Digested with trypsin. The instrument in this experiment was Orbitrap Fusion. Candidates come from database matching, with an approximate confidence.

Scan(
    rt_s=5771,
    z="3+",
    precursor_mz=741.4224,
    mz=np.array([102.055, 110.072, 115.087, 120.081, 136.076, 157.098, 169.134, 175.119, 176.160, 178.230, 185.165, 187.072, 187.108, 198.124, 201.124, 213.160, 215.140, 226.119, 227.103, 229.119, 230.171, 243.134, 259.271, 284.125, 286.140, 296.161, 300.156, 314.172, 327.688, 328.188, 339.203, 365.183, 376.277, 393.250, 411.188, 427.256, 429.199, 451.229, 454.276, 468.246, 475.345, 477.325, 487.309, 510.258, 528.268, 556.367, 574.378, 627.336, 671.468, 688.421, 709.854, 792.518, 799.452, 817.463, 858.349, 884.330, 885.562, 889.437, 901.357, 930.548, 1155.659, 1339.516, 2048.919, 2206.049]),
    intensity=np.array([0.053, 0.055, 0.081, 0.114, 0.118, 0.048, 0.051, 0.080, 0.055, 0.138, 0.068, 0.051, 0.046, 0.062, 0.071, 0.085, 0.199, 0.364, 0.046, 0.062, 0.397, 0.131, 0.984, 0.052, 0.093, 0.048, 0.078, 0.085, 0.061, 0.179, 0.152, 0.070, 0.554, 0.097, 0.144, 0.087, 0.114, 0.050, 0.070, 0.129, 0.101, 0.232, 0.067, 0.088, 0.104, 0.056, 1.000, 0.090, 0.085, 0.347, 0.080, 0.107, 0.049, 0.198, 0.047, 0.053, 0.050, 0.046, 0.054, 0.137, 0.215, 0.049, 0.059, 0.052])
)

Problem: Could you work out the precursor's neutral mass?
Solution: Evaluating 3 × (m/z − 1.00728) gives 2221.245 Da.

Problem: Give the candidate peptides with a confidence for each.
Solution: ELADVVLVDIPQLENPTK(tmt)
Conf.: near certain

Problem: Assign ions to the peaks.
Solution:
* 574.378 = y3
* 376.277 = y1
* 230.171 = cleaved tag
* 226.119 = int PQ
* 688.421 = y4
* 477.325 = y2
* 1155.659 = y8
* 215.140 = a2
* 817.463 = y5
* 328.188 = int LVD
* 339.203 = int IPQ
* 411.188 = b4-H2O
* 930.548 = y6
* 243.134 = b2
* 468.246 = int PQLE
* 429.199 = b4
* 528.268 = b5
* 286.140 = int ADV
* 627.336 = b6
* 510.258 = b5-H2O
* 427.256 = int DVVL
* 213.160 = int VL
* 314.172 = b3
* 300.156 = int LAD
* 201.124 = int DI-CO
* 185.165 = int VL-CO
* 198.124 = int PQ-CO
* 229.119 = int DI
* 556.367 = y3-H2O
* 102.055 = a1
* 187.072 = int AD
* 799.452 = y5-H2O
* 296.161 = b3-H2O

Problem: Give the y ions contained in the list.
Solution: y1, y2, y3, y4, y5, y6 and y8.

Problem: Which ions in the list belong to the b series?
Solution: b2, b3, b4, b5 and b6.